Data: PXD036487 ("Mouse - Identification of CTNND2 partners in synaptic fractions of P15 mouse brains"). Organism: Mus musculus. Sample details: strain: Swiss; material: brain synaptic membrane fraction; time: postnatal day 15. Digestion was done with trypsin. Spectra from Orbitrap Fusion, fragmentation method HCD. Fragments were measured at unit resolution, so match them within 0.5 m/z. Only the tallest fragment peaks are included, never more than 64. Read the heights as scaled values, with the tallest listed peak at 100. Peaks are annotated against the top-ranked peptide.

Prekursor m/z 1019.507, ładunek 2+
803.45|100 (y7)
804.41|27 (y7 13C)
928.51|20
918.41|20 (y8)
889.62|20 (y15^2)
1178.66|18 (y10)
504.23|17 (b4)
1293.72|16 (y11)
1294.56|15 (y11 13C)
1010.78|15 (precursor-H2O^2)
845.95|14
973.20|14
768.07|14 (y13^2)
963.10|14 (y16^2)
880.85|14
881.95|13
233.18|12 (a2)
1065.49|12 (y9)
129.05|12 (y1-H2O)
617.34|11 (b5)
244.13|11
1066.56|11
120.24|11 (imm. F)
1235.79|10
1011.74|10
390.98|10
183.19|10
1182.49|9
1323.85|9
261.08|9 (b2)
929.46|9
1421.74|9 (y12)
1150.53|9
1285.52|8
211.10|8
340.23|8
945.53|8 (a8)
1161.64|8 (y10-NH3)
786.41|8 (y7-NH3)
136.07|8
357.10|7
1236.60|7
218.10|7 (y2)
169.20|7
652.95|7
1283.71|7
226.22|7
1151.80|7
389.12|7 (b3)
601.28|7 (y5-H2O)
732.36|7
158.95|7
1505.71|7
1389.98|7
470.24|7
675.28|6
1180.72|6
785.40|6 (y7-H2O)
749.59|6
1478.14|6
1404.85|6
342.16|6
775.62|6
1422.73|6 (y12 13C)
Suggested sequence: LFQDLQDLFDPSRNMAK
Posterior probability: 0.99
Formula: C90H140N24O28S
Explained intensity: 55%
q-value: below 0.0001
Protein: Rap guanine nucleotide exchange factor 2 (Rapgef2, Q8CHG7)
Residues: 836-852
Measured neutral mass: 2036.999 Da